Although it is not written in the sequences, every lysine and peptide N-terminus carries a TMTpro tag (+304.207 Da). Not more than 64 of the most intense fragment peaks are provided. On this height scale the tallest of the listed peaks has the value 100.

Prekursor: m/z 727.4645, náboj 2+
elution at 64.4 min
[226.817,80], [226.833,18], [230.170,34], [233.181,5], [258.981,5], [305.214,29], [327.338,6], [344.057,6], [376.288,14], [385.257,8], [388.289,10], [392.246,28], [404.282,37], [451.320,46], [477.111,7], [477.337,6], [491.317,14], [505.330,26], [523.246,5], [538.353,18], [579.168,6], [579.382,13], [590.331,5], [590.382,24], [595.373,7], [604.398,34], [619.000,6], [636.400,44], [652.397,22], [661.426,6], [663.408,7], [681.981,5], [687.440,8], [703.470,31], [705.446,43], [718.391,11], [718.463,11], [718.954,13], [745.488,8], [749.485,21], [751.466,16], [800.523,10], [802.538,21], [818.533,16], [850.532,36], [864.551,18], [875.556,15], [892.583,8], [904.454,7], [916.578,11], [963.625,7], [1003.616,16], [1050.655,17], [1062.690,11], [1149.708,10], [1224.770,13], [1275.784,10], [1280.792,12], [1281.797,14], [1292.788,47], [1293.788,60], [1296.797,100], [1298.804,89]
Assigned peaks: 451.320 -> y1 +K; 538.353 -> y2 +S; 652.397 -> y3 +N; 751.466 -> y4 +V; 864.551 -> y5 +L; 963.625 -> y6 +V; 1050.655 -> y7 +S; 404.282 -> b1 +V; 491.317 -> b2 +S; 590.382 -> b3 +V; 703.470 -> b4 +L; 802.538 -> b5 +V; 916.578 -> b6 +N; 1003.616 -> b7 +S; 376.288 -> a1; 718.463 -> p-H2O 2+; 718.954 -> p-NH3 2+; 305.214 -> cleaved tag
Leading candidate: VSVLVNSK 0.98
Modifications: only the fixed ones; Chemical formula: C53[13C]14H118N12[15N]4O18; Calculated monoisotopic mass: 1452.9161 Da; Backbone bonds with an ion: 7 of 7; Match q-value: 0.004; Taxon: Bdellovibrio bacteriovorus; Residues whose order the peaks leave open: none
Likely interfering peptide: SLVTLGQK [z=2] - 505.330 -> b2; 579.382 -> y2; 604.398 -> b3; 636.400 -> y3; 705.446 -> b4; 749.485 -> y4; 818.533 -> b5; 850.532 -> y5; 875.556 -> b6; 1062.690 -> y7

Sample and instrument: The sample under study is from Bdellovibrio bacteriovorus HD100. The digesting enzyme was trypsin. Instrument of acquisition: Orbitrap Fusion Lumos.